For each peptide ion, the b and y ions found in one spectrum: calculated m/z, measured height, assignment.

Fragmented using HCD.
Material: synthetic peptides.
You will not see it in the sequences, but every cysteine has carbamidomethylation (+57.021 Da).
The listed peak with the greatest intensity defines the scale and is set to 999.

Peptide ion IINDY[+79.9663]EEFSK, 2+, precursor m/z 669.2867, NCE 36
147.113 250 y1
227.175 390 b2
234.145 470 y2
341.218 20 b3
381.213 599 y3
499.181 20 y7²⁺
510.256 370 y4
639.298 240 y5
882.328 380 y6
997.355 400 y7
1111.398 999 y8
1224.482 160 y9

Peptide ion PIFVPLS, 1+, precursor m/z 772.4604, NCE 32
211.144 529 b2
316.187 270 y3
358.213 999 b3
415.255 50 y4
457.281 210 b4
554.334 30 b5

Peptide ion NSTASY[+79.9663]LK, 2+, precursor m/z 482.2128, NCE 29
147.113 180 y1
202.082 280 b2
260.197 110 y2
303.130 10 b3
503.227 170 y3
590.259 669 y4
661.296 999 y5
762.343 679 y6
849.375 140 y7

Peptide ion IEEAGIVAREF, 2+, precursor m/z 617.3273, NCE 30
166.086 292 y1
243.134 975 b2
372.177 317 b3
443.214 73 b4
451.230 122 y3
500.235 97 b5
522.267 439 y4
560.785 73 y10²⁺
613.319 49 b6
621.336 853 y5
734.420 195 y6
791.441 828 y7
862.478 609 y8
939.526 49 b9
991.521 999 y9
1120.563 268 y10